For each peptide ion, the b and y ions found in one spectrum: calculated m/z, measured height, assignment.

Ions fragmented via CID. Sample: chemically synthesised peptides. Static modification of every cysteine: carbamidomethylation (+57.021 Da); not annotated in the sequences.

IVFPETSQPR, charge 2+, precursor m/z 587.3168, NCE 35
	175.119, 1 (y1)
	213.160, 13 (b2)
	272.172, 5 (y2)
	294.659, 1 (y5^2)
	359.180, 1 (y6^2)
	360.228, 17 (b3)
	400.230, 1 (y3)
	407.706, 17 (y7^2)
	457.281, 1 (b4)
	481.241, 100 (y8^2)
	487.262, 3 (y4)
	530.775, 1 (y9^2)
	687.371, 1 (b6)
	717.353, 1 (y6)
	774.403, 1 (b7)
	814.405, 65 (y7)
	902.462, 4 (b8)
	961.474, 27 (y8)
	999.515, 1 (b9)
	1060.542, 1 (y9)

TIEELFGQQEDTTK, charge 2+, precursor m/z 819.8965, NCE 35
	248.160, 2 (y2)
	344.182, 3 (b3)
	349.208, 5 (y3)
	425.201, 1 (y7^2)
	464.235, 10 (y4)
	473.224, 9 (b4)
	527.246, 1 (y9^2)
	586.308, 16 (b5)
	593.278, 13 (y5)
	648.309, 2 (y11^2)
	712.831, 24 (y12^2)
	721.336, 22 (y6)
	733.377, 26 (b6)
	769.373, 1 (y13^2)
	790.398, 6 (b7)
	849.395, 11 (y7)
	906.416, 100 (y8)
	918.457, 10 (b8)
	1046.515, 8 (b9)
	1053.485, 70 (y9)
	1166.569, 15 (y10)
	1175.558, 11 (b10)
	1290.585, 8 (b11)
	1295.611, 10 (y11)
	1391.633, 5 (b12)
	1424.654, 8 (y12)
	1492.680, 4 (b13)

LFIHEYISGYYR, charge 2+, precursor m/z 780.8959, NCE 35
	261.160, 8 (b2)
	338.182, 6 (y2)
	374.244, 4 (b3)
	402.208, 1 (b6^2)
	461.227, 3 (y7^2)
	501.246, 6 (y3)
	502.266, 3 (b8^2)
	511.303, 18 (b4)
	558.267, 19 (y4)
	594.278, 100 (y9^2)
	612.308, 10 (b10^2)
	640.345, 31 (b5)
	645.299, 46 (y5)
	650.820, 34 (y10^2)
	693.840, 1 (b11^2)
	724.354, 18 (y11^2)
	758.383, 53 (y6)
	803.409, 24 (b6)
	916.493, 25 (b7)
	921.446, 69 (y7)
	1003.525, 14 (b8)
	1050.489, 62 (y8)
	1060.546, 2 (b9)
	1187.548, 32 (y9)
	1223.609, 4 (b10)
	1300.632, 7 (y10)
	1386.673, 4 (b11)

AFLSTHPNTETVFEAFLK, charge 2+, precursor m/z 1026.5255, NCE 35
	332.197, 1 (b3)
	407.265, 3 (y3)
	419.229, 1 (b4)
	478.302, 5 (y4)
	485.243, 1 (b9^2)
	520.277, 1 (b5)
	542.290, 1 (y9^2)
	600.288, 1 (b11^2)
	607.345, 3 (y5)
	649.822, 2 (b12^2)
	649.835, 2 (y11^2)
	657.336, 24 (b6)
	698.361, 3 (y12^2)
	723.357, 3 (b13^2)
	754.388, 9 (b7)
	754.413, 9 (y6)
	766.891, 13 (y13^2)
	787.878, 4 (b14^2)
	817.415, 5 (y14^2)
	823.396, 7 (b15^2)
	853.482, 3 (y7)
	860.931, 16 (y15^2)
	868.431, 3 (b8)
	896.931, 1 (b16^2)
	917.473, 13 (y16^2)
	953.473, 1 (b17^2)
	954.529, 6 (y8)
	969.479, 2 (b9)
	991.007, 3 (y17^2)
	1083.572, 3 (y9)
	1098.521, 4 (b10)
	1184.620, 4 (y10)
	1199.569, 3 (b11)
	1298.638, 17 (b12)
	1298.663, 17 (y11)
	1395.715, 100 (y12)
	1445.706, 4 (b13)
	1532.774, 8 (y13)
	1574.749, 7 (b14)
	1633.822, 2 (y14)
	1645.786, 5 (b15)
	1720.854, 2 (y15)
	1792.854, 5 (b16)
	1833.938, 1 (y16)
	1905.938, 2 (b17)

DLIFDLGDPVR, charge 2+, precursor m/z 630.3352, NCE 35
	229.118, 19 (b2)
	272.148, 1 (y5^2)
	274.187, 1 (y2)
	342.202, 33 (b3)
	371.240, 30 (y3)
	459.738, 3 (y8^2)
	486.267, 37 (y4)
	489.271, 17 (b4)
	516.280, 35 (y9^2)
	543.289, 87 (y5)
	572.822, 2 (y10^2)
	604.298, 15 (b5)
	656.373, 20 (y6)
	717.382, 58 (b6)
	771.400, 44 (y7)
	774.403, 27 (b7)
	889.430, 23 (b8)
	918.468, 100 (y8)
	986.483, 1 (b9)
	1031.552, 12 (y9)
	1085.551, 6 (b10)

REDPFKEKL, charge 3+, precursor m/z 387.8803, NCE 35
	132.102, 1 (y1)
	143.579, 1 (b2^2)
	195.123, 1 (y3^2)
	201.093, 1 (b3^2)
	249.619, 1 (b4^2)
	259.171, 1 (y4^2)
	260.197, 1 (y2)
	286.151, 1 (b2)
	323.153, 1 (b5^2)
	332.705, 1 (y5^2)
	381.231, 100 (y6^2)
	387.201, 1 (b6^2)
	389.239, 1 (y3)
	401.178, 51 (b3)
	438.745, 1 (y7^2)
	451.722, 1 (b7^2)
	498.231, 1 (b4)
	503.266, 1 (y8^2)
	515.769, 4 (b8^2)
	517.334, 4 (y4)
	645.299, 1 (b5)
	664.403, 1 (y5)
	761.456, 1 (y6)
	773.394, 1 (b6)
	876.483, 1 (y7)
	902.437, 1 (b7)

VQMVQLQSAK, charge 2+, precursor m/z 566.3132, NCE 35
	218.150, 1 (y2)
	228.134, 30 (b2)
	273.666, 1 (y5^2)
	305.182, 11 (y3)
	337.695, 1 (y6^2)
	359.175, 15 (b3)
	387.229, 1 (y7^2)
	433.241, 9 (y4)
	452.750, 2 (y8^2)
	458.243, 9 (b4)
	516.779, 9 (y9^2)
	546.325, 10 (y5)
	586.302, 3 (b5)
	674.383, 26 (y6)
	699.386, 6 (b6)
	773.452, 31 (y7)
	827.444, 9 (b7)
	904.492, 100 (y8)
	914.476, 3 (b8)
	985.514, 2 (b9)
	1032.551, 1 (y9)

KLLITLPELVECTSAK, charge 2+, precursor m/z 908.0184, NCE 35
	305.182, 1 (y3)
	355.270, 2 (b3)
	406.230, 1 (y4)
	454.231, 1 (y8^2)
	468.354, 7 (b4)
	511.336, 1 (b9^2)
	566.260, 3 (y5)
	567.279, 2 (y10^2)
	569.402, 7 (b5)
	623.821, 1 (y11^2)
	625.392, 1 (b11^2)
	674.345, 1 (y12^2)
	682.486, 37 (b6)
	695.303, 5 (y6)
	705.407, 1 (b12^2)
	755.931, 1 (b13^2)
	779.539, 1 (b7)
	787.429, 2 (y14^2)
	794.371, 5 (y7)
	799.447, 1 (b14^2)
	834.966, 3 (b15^2)
	843.971, 2 (y15^2)
	908.582, 1 (b8)
	1021.666, 3 (b9)
	1036.498, 3 (y9)
	1120.734, 4 (b10)
	1133.551, 100 (y10)
	1246.635, 16 (y11)
	1249.777, 3 (b11)
	1347.682, 30 (y12)
	1409.807, 1 (b12)
	1460.766, 8 (y13)
	1510.855, 1 (b13)
	1573.851, 5 (y14)
	1597.887, 1 (b14)
	1668.924, 2 (b15)
	1686.935, 2 (y15)

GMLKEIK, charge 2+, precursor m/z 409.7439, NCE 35
	147.113, 16 (y1)
	189.069, 14 (b2)
	215.628, 1 (b4^2)
	260.197, 100 (y2)
	280.149, 1 (b5^2)
	302.153, 6 (b3)
	315.713, 24 (y5^2)
	381.233, 9 (y6^2)
	389.239, 8 (y3)
	430.248, 21 (b4)
	517.334, 26 (y4)
	559.291, 92 (b5)
	630.419, 50 (y5)
	672.375, 19 (b6)
	761.459, 1 (y6)

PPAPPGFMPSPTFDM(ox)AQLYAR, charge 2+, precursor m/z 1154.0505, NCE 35
	363.203, 3 (b4)
	409.219, 6 (y3)
	460.255, 1 (b5)
	517.277, 2 (b6)
	522.303, 10 (y4)
	616.292, 3 (y10^2)
	650.362, 10 (y5)
	664.345, 28 (b7)
	708.335, 4 (y12^2)
	721.399, 10 (y6)
	756.861, 6 (y13^2)
	795.386, 57 (b8)
	822.381, 10 (y14^2)
	868.435, 69 (y7)
	892.439, 7 (b9)
	895.916, 3 (y15^2)
	924.426, 6 (y16^2)
	972.953, 10 (y17^2)
	979.471, 19 (b10)
	983.461, 10 (y8)
	1056.998, 68 (y19^2)
	1076.523, 5 (b11)
	1105.524, 17 (y20^2)
	1130.530, 8 (y9)
	1177.571, 6 (b12)
	1231.578, 10 (y10)
	1324.639, 6 (b13)
	1328.630, 21 (y11)
	1415.662, 8 (y12)
	1439.666, 82 (b14)
	1512.715, 100 (y13)
	1586.702, 4 (b15)
	1643.756, 28 (y14)
	1657.739, 4 (b16)
	1785.797, 3 (b17)
	1790.824, 5 (y15)
	1847.845, 4 (y16)
	1898.882, 2 (b18)
	1944.898, 12 (y17)

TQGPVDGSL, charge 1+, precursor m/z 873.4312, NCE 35
	287.135, 1 (b3)
	384.188, 1 (b4)
	391.182, 7 (y4)
	483.256, 26 (b5)
	490.251, 1 (y5)
	587.304, 24 (y6)
	598.283, 17 (b6)
	644.325, 100 (y7)
	655.305, 11 (b7)
	742.337, 20 (b8)
	772.384, 3 (y8)

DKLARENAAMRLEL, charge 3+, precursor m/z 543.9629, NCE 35
	179.110, 1 (b3^2)
	244.129, 7 (b2)
	261.145, 2 (y2)
	292.679, 1 (b5^2)
	331.189, 1 (y5^2)
	357.201, 9 (b6^2)
	357.213, 9 (b3)
	366.707, 1 (y6^2)
	374.229, 2 (y3)
	402.226, 1 (y7^2)
	414.222, 4 (b7^2)
	428.250, 24 (b4)
	449.741, 7 (b8^2)
	459.247, 1 (y8^2)
	523.769, 4 (y9^2)
	530.330, 4 (y4)
	584.352, 2 (b5)
	601.819, 7 (y10^2)
	628.830, 24 (b11^2)
	637.338, 57 (y11^2)
	661.370, 15 (y5)
	685.372, 7 (b12^2)
	693.880, 100 (y12^2)
	713.394, 3 (b6)
	732.407, 14 (y6)
	749.893, 9 (b13^2)
	757.927, 2 (y13^2)
	803.444, 4 (y7)
	827.437, 2 (b7)
	898.474, 2 (b8)
	917.487, 1 (y8)
	969.511, 1 (b9)
	1046.530, 1 (y9)
	1202.631, 1 (y10)
	1256.653, 1 (b11)

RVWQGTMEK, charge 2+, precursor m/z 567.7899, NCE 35
	256.177, 4 (b2)
	276.155, 14 (y2)
	283.136, 1 (y5^2)
	285.661, 2 (b4^2)
	314.172, 1 (b5^2)
	347.165, 2 (y6^2)
	364.696, 5 (b6^2)
	407.196, 19 (y3)
	430.216, 1 (b7^2)
	440.205, 2 (y7^2)
	442.256, 19 (b3)
	489.739, 1 (y8^2)
	494.737, 4 (b8^2)
	508.244, 8 (y4)
	570.315, 1 (b4)
	627.336, 13 (b5)
	693.324, 7 (y6)
	728.384, 38 (b6)
	859.424, 68 (b7)
	879.403, 8 (y7)
	978.471, 6 (y8)
	988.467, 100 (b8)

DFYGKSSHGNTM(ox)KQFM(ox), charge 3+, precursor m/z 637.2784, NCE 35
	263.103, 16 (b2)
	285.141, 1 (y4^2)
	306.145, 1 (b5^2)
	313.122, 11 (y2)
	358.659, 2 (y5^2)
	393.177, 2 (b7^2)
	409.183, 4 (y6^2)
	426.166, 9 (b3)
	441.180, 5 (y3)
	461.706, 6 (b8^2)
	466.204, 3 (y7^2)
	483.187, 9 (b4)
	490.217, 9 (b9^2)
	494.715, 7 (y8^2)
	547.239, 11 (b10^2)
	569.275, 42 (y4)
	597.762, 9 (b11^2)
	606.760, 59 (y10^2)
	650.276, 11 (y11^2)
	698.314, 7 (b6)
	714.324, 10 (y12^2)
	716.311, 12 (y5)
	735.328, 18 (b13^2)
	742.835, 72 (y13^2)
	785.346, 8 (b7)
	799.357, 21 (b14^2)
	817.358, 19 (y6)
	824.366, 100 (y14^2)
	872.891, 45 (b15^2)
	897.901, 4 (y15^2)
	922.405, 7 (b8)
	931.401, 6 (y7)
	979.427, 9 (b9)
	988.423, 9 (y8)
	1093.470, 1 (b10)
	1125.482, 9 (y9)
	1194.517, 1 (b11)
	1212.514, 1 (y10)
	1299.546, 1 (y11)